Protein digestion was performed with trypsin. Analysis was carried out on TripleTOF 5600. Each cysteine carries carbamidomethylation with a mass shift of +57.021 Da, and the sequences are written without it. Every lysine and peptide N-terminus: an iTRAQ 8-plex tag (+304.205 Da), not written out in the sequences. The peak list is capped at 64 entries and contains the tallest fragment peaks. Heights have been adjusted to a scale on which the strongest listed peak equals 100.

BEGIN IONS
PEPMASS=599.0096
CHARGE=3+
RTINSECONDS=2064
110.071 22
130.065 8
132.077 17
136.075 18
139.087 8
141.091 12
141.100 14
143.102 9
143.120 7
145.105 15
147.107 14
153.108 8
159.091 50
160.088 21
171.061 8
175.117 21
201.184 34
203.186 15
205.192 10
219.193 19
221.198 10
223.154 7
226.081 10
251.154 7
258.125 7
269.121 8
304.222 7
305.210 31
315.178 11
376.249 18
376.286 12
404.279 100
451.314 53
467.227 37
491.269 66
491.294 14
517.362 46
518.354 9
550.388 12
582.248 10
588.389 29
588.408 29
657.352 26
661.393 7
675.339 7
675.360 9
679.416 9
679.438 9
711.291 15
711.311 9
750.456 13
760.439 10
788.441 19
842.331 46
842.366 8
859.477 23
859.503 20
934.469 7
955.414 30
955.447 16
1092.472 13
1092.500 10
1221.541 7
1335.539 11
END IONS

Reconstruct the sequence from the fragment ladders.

Given a precursor m/z of 599.0096 and a charge of 3+, the neutral mass equals 1794.007 Da.

y series, read from the C-terminus, beginning at water plus a proton (19.018):
y1 451.314: +432.296 = K(+304.21)
y2 550.388: +99.074 = V
y3 679.438: +129.050 = E
y4 750.456: +71.018 = A
What remains between the final y ion and the whole peptide (MH+)? 1044.56 = a stretch of undetermined residues

b ions: N-terminus first, starting mass one proton (1.007):
b1 376.249: +375.242 = A with the terminal +304.21
b2 491.269: +115.020 = D
b4 675.360: +184.091 = possibly P + S
b5 788.441: +113.081 = L/I
b6 859.477: +71.036 = A

From b 859.477, y 750.456 and the neutral mass: 186.09 = W

Together the steps give AD(184.091 Da)LAWAEVK, with each open stretch written as its mass. I and L are not distinguished.

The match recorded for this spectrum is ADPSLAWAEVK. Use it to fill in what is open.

The gap of 184.091 is PS, calculated 184.085.
The peptide's calculated mass is 1794.014 Da.

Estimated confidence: 99%
Assignments: imm. W 159.091; tag ion 305.210; b1 376.249; y1 451.314; b2 491.269; y2 550.388; b4-H2O 657.352; b4 675.360; y3 679.438; y4 750.456; b5 788.441; b6 859.477